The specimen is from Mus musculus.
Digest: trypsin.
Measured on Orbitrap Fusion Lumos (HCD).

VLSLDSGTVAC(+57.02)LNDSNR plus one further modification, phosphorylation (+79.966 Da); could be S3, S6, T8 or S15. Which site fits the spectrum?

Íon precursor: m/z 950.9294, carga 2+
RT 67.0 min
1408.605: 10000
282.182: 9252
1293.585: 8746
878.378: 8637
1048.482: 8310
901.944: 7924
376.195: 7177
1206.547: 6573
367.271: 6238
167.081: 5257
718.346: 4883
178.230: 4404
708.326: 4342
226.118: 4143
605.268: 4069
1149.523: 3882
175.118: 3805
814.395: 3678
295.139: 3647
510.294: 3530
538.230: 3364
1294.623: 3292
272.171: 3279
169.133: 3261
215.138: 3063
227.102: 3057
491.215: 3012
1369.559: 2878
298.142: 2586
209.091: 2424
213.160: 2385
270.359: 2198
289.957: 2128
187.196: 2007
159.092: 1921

There is a fit between y12 at 1293.585 and y13 at 1408.605 and S3, and none between y12 at 1293.585 and y13 at 1408.605 and S6. Agreement with y11 at 1206.547, y12 at 1293.585 and y13 at 1408.605 is found for S3 but not for T8. y7 at 878.378, y12 at 1293.585 and y13 at 1408.605 will fit S3 but will not fit S15. The modified residue is S3: VLS(+79.97)LDSGTVAC(+57.02)LNDSNR.

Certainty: 99%
Assigned peaks:
ion	m/z
y13	1408.605
b3-H3PO4	282.182
y12	1293.585
y7	878.378
y9	1048.482
precursor-H3PO4++	901.944
y3	376.195
y11	1206.547
y6	718.346
y5	605.268
y10	1149.523
y1	175.118
b5-H3PO4	510.294
y4	491.215
b2	213.160